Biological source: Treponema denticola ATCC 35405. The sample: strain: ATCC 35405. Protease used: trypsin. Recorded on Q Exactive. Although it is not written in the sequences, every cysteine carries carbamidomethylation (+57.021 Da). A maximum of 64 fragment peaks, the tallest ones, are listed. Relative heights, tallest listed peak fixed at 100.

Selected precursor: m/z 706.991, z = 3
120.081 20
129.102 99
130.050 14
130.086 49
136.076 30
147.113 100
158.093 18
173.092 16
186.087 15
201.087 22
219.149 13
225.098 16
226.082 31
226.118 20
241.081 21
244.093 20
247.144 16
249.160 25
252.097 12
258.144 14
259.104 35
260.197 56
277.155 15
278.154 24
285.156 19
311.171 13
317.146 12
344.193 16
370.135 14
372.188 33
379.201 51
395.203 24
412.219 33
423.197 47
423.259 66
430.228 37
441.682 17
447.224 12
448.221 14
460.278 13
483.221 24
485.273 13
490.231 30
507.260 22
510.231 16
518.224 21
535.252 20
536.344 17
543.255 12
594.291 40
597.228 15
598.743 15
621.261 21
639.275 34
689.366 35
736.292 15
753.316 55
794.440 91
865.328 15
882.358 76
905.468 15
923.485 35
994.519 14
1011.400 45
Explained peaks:
147.113,y1 +K
260.197,y2 +I
423.259,y3 +Y
536.344,y4 +I
794.440,y7 +SGN
923.485,y8 +E
994.519,y9 +A
423.197,b4
510.231,b5 +S
639.275,b6 +E
753.316,b7 +N
882.358,b8 +E
441.682,b8++
1011.400,b9 +E
598.743,b11++ +NA
129.102,y1-H2O
130.086,y1-NH3
905.468,y8-H2O
621.261,b6-H2O
736.292,b7-NH3
865.328,b8-NH3
258.144,a3
395.203,a4
158.093,internal-NA-CO
173.092,internal-AE-CO
186.087,internal-NA
201.087,internal-AE
225.098,internal-HS
226.082,internal-EN-H2O
244.093,internal-EN
249.160,internal-IY-CO
259.104,internal-SGN
277.155,internal-IY
285.156,internal-GNI
372.188,internal-SGNI
448.221,internal-GNIY
136.076,imm(Y)
First choice: DGIHSENEENAESGNIYIK (99%)
Mods: none; Calculated mass: 2117.9502 Da; Share of listed intensity explained: 68%; Backbone bonds with an ion: 13 of 18; Source protein: Lipoprotein (TDE_0626, Q73Q18); Observed mass: 2117.951 Da; Order taken from the database: D1-H4, S13-N15